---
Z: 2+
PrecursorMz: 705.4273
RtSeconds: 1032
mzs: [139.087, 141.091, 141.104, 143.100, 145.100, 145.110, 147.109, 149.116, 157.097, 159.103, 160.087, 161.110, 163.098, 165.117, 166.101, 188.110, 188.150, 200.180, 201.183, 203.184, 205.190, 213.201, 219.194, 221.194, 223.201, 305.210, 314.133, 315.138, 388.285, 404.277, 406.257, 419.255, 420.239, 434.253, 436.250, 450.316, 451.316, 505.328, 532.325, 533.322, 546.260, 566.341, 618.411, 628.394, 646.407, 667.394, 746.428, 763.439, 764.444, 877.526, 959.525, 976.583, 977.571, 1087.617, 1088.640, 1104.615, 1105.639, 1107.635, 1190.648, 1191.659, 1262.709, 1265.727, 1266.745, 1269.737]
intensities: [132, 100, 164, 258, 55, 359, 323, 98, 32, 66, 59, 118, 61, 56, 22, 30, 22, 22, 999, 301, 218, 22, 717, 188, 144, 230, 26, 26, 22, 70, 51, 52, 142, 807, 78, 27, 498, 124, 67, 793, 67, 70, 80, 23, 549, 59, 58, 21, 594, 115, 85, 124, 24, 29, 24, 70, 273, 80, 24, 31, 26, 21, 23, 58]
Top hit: (+304.21)-EVIPTDK(+304.21)
Assignment confidence: 99%
PTMs: an iTRAQ 8-plex tag on the N-terminus and an iTRAQ 8-plex tag on K7; Elemental formula: C49[13C]14H108N14[15N]2O19; Matched intensity: 42%; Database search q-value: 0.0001; Residues whose order the peaks leave open: none
Peak labels:
434.253  b1
533.322  b2
764.444  y4
646.407  b3
451.316  y1
305.210  cleaved tag
505.328  a2
976.583  y6
877.526  y5
959.525  b6
618.411  a3
566.341  y2
667.394  y3
746.428  y4-H2O
406.257  a1
314.133  int. PTD
628.394  b3-H2O

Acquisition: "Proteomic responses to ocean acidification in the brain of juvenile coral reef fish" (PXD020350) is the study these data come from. Sample source (organism): Acanthochromis polyacanthus. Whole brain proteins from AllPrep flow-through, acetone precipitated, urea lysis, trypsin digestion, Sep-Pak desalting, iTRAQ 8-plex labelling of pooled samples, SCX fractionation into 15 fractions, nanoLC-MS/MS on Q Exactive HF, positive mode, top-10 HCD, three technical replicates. Experimental condition: material: whole brain; time: juvenile, 5 weeks old; extract: protein, tryptic peptides, SCX fractionated; mixed channels: control and elevated CO2 (short-term, long-term, inter-generational) for sensitive and tolerant parental phenotypes. Digest: trypsin. Measured on Q Exactive HF.